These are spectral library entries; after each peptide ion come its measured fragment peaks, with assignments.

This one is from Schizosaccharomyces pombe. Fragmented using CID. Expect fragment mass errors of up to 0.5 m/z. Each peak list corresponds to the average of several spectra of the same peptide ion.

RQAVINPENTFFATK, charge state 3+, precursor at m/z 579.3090
'199.20','3'; '227.20','7'; '228.30','3';
'341.40','7'; '390.50','7'; '440.90','5';
'446.50','8'; '454.70','13' = b8^2; '455.30','26' = b4;
'456.30','4' = b4 M+1; '466.30','7' = y4; '485.60','6';
'490.10','3'; '510.10','10'; '510.40','3';
'511.90','7' = b9^2; '518.90','51' = y9-H2O^2; '519.70','6';
'527.60','100' = y9^2; '528.20','23'; '540.30','18';
'541.20','6'; '553.70','6'; '602.40','15';
'603.70','5'; '613.40','15' = y5; '624.90','3';
'627.00','4'; '632.00','3'; '635.70','7';
'636.60','4'; '641.30','5' = y11^2; '652.10','22';
'653.00','10'; '665.40','4' = b6-NH3; '682.50','91' = b6;
'683.50','34' = b6 M+1; '684.60','4'; '705.50','4';
'709.70','4'; '714.40','11' = y6; '715.40','3' = y6 M+1;
'733.70','32'; '734.60','12'; '736.50','3';
'745.40','5'; '783.40','3'; '786.60','3';
'790.30','16' = y14^2; '791.20','5'; '795.50','10' = b14^2;
'810.50','12' = y7-H2O; '811.60','7' = y7-H2O M+1; '828.50','47' = y7;
'829.50','16' = y7 M+1; '882.60','4'; '908.70','3' = b8;
'939.40','4'; '940.50','3'; '1011.70','3';
'1036.60','6' = y9-H2O; '1037.60','5'; '1054.60','14' = y9;
'1055.60','7' = y9 M+1
Conf.: firm, 99%

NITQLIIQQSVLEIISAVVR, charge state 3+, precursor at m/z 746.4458
'274.20','22' = y2; '373.20','45' = y3; '444.30','100' = y4;
'445.40','13' = y4 M+1; '531.30','77' = y5; '532.20','12' = y5 M+1;
'570.30','21' = b5; '571.40','7' = b5 M+1; '610.80','17' = b11-H2O^2;
'611.50','10'; '619.80','10' = b11^2; '644.40','69' = y6;
'645.30','17' = y6 M+1; '666.30','10' = b6-NH3; '676.50','18' = b12^2;
'683.30','65' = b6; '684.40','22' = b6 M+1; '685.40','11';
'710.30','11'; '713.10','8'; '714.10','7';
'716.50','12'; '721.50','10' = y13^2; '728.30','49';
'729.00','30'; '734.90','12'; '737.60','7';
'757.50','10' = y7; '778.10','20' = y14^2; '789.20','8';
'796.40','26' = b7; '797.50','77' = b14^2; '798.20','37';
'834.50','14' = y15^2; '845.20','11' = b15-H2O^2; '846.10','8';
'853.90','69' = b15^2; '854.60','26'; '858.40','7';
'867.50','7'; '886.40','24' = y8; '888.80','26';
'891.30','10' = y16^2; '893.80','9'; '897.70','90' = b16^2;
'898.80','16'; '911.40','16'; '912.50','9';
'923.90','62'; '924.70','40'; '933.20','10' = b17^2;
'973.70','11' = b18-H2O^2; '982.70','76' = b18^2; '983.20','32';
'999.60','37' = y9; '1000.40','17' = y9 M+1; '1005.80','52' = y18^2;
'1024.60','12' = a9; '1032.30','58' = b19^2; '1033.10','7';
'1052.50','11' = b9; '1111.00','7'; '1220.30','7';
'1480.00','10'
Conf.: firm, 99%

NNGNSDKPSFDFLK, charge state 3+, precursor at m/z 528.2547
'201.20','5'; '212.10','3' = b2-NH3; '229.10','4' = b2;
'303.30','3'; '313.80','6'; '407.40','4' = y3;
'416.20','3'; '427.50','17' = y7^2; '428.10','3';
'429.30','8'; '484.70','3'; '486.30','3';
'490.50','4'; '491.40','4' = y8^2; '492.50','6';
'493.50','3'; '497.10','7'; '499.90','3';
'502.40','4'; '505.10','11'; '506.00','4';
'508.40','2'; '509.60','5'; '510.90','52';
'511.40','16'; '516.90','100'; '519.00','57';
'519.90','10'; '549.00','4'; '570.20','4';
'571.50','4'; '592.50','11' = y10^2; '593.30','3';
'626.40','18'; '627.40','10'; '638.30','4';
'649.50','20' = y11^2; '650.40','3'; '669.20','9';
'678.00','77' = y12^2; '678.90','19'; '683.30','16';
'684.30','6'; '685.60','3'; '691.90','3';
'700.30','6'; '702.30','3'; '705.30','4';
'717.70','5'; '726.80','6'; '731.50','7';
'735.00','12' = y13^2; '740.00','20'; '741.60','13';
'742.40','5'; '756.40','3' = y6; '767.10','8';
'796.40','6'; '799.70','5'; '800.40','13';
'801.40','3'; '853.60','5'; '854.50','18';
'855.50','8'
Conf.: firm, 99%